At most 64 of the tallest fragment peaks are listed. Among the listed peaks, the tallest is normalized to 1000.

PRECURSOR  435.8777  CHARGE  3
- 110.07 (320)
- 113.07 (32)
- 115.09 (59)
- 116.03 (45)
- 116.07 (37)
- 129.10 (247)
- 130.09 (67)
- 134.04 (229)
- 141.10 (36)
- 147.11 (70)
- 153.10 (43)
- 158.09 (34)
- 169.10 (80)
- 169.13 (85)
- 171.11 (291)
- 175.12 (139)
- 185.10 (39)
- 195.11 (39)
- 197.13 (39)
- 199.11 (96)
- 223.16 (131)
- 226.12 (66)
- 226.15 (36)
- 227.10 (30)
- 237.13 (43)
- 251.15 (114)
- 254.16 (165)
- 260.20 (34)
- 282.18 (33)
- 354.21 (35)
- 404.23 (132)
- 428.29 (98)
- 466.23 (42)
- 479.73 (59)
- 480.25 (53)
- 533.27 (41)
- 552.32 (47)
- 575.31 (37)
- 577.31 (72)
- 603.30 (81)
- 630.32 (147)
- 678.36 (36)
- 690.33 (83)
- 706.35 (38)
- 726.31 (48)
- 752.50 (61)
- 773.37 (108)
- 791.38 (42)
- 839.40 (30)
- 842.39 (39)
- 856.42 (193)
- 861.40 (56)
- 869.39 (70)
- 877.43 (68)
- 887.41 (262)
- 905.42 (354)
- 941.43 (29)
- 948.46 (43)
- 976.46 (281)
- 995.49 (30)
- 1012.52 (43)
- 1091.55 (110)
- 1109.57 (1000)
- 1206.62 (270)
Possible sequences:
1. HITNHSTNAPVD, 99%
Formula: C54H84N18O20
Theoretical neutral mass: 1304.6109 Da
Mass error: +0.3 ppm
Explained intensity: 33%
Specificity: one end was not made by the enzyme
Residues the ladder does not order: H1-I2, T3-H5, P10-V11
Fragment annotation: 905.42 (b(8)); 110.07 (imm. H); 976.46 (b(9)); 887.41 (b(8)-H2O); 134.04 (y(1)); 223.16 (a(2)); 251.15 (b(2)); 773.37 (b(7)-H2O); 690.33 (b(6)); 603.30 (b(5)); 877.43 (a(8)); 479.73 (b(9)-H2O^2); 116.03 (y(1)-H2O); 948.46 (a(9)); 791.38 (b(7)); 575.31 (a(5))

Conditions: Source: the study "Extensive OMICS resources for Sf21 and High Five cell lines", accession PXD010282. Species in the dataset: Spodoptera frugiperda and Trichoplusia ni. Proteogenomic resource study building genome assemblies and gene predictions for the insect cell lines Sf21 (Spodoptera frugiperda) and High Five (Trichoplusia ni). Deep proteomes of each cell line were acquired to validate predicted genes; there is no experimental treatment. Sample details: strain: Sf21; material: cells; extract: tryptic peptides, high pH reversed-phase prefractionated; method: MaxQuant Andromeda peak list, HCD FTMS. The protein sample was treated with trypsin for digestion. These are deconvoluted peaks, so an ion of higher charge, the precursor included, can appear at its 1+ m/z.